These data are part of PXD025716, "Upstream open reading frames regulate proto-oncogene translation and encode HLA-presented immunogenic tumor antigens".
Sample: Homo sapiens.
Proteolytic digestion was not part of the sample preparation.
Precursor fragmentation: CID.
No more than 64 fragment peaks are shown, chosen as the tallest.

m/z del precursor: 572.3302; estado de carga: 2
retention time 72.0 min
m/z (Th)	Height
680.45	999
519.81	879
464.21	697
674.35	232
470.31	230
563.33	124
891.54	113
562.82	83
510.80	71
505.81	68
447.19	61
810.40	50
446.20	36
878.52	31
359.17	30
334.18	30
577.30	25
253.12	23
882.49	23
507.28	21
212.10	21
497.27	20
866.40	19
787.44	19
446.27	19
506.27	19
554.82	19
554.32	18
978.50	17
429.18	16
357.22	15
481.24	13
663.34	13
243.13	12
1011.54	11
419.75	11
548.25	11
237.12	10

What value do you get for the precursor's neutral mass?
First m/z − 1.00728, then × 2: 1142.646 Da.

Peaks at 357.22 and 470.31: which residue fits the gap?
The gap is 113.09, which matches leucine or isoleucine (L/I), residue mass 113.08.

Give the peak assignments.
680.45 -> b6, 519.81 -> b9(2+), 464.21 -> y4, 674.35 -> y6, 470.31 -> b4, 563.33 -> precursor-H2O(2+), 891.54 -> b8, 510.80 -> b9-H2O(2+), 447.19 -> y4-NH3, 446.20 -> y4-H2O, 359.17 -> int. PNF, 577.30 -> y5, 253.12 -> y2, 212.10 -> int. PN, 787.44 -> y7, 446.27 -> b8(2+), 357.22 -> b3

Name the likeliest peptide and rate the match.
RISLPLPNFS 0.99

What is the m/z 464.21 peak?
m/z 464.21 corresponds to y4, i.e. the last 4 residues (PNFS), charge 1+.

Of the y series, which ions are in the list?
y2, y4, y5, y6 and y7.

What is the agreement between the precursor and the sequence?
Theoretical m/z 572.3297; mass error +0.9 ppm.